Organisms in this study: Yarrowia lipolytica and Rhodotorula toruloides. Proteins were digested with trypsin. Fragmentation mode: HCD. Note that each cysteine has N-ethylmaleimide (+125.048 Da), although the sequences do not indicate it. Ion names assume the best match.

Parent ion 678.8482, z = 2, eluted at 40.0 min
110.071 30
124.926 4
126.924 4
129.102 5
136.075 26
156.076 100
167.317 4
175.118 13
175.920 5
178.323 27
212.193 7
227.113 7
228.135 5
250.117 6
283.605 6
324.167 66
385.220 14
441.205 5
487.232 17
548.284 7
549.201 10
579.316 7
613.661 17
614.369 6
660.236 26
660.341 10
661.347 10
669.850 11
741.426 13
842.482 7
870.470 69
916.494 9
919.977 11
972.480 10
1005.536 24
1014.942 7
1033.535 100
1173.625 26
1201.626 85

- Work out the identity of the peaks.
  156.076	y1 +H
227.113	y2 +A
324.167	y3 +P
487.232	y4 +Y
972.480	y9
385.220	b3 +RID
741.426	b7
870.470	b8 +E
1033.535	b9 +Y
1201.626	b11 +PA
1005.536	a9
1173.625	a11
669.850	p-H2O^2+
110.071	imm(H)
136.075	imm(Y)

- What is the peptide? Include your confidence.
  RIDTLAAEYPAH (99%)

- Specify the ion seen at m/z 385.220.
  The signal at m/z 385.220 corresponds to b3, namely the first 3 residues (RID), charge 1+.

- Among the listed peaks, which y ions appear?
  y1, y2, y3, y4 and y9.

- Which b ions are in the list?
  b3, b7, b8, b9 and b11.